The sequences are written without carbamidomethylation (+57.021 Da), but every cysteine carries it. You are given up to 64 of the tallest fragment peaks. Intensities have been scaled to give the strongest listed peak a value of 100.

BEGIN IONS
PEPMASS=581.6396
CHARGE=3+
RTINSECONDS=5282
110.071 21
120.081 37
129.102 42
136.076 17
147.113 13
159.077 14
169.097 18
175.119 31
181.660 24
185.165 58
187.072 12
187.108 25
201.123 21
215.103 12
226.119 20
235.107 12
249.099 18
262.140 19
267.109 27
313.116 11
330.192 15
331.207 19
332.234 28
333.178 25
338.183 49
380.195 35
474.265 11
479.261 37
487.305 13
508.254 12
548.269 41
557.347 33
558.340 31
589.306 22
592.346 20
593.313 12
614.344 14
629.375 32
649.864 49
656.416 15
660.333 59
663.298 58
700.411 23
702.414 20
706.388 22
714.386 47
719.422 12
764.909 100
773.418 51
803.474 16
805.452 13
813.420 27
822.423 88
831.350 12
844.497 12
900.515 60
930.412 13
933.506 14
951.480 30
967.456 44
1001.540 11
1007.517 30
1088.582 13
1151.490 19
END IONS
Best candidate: VDTEAERELAAAAQIR
Estimated probability: 99%
Next best: n/a
Precursor error: +0.6 ppm
Intensity explained: 29%
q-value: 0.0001
Source protein: Thioredoxin (trxB1, L7N664)
Position in protein: 55-70
Protein's organism: Mycobacterium tuberculosis
Measured neutral mass: 1741.897 Da
Ions assigned: 175.119 -> y1, 187.108 -> a2, 215.103 -> b2, 487.305 -> y4, 558.340 -> y5, 614.344 -> y11++, 629.375 -> y6, 649.864 -> y12++, 700.411 -> y7, 714.386 -> y13++, 764.909 -> y14++, 813.420 -> y15-H2O++, 822.423 -> y15++, 930.412 -> b8
Likely co-fragmented peptide: GVSFLADEIGR, charge 2, m/z 582.31; its peaks: 474.265 -> y4, 660.333 -> y6, 773.418 -> y7, 1007.517 -> y9

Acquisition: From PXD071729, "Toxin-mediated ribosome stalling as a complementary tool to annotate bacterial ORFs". The sample originates from Mycobacterium tuberculosis H37Rv. The protease here was trypsin. The experiment used Orbitrap Eclipse as its mass spectrometer.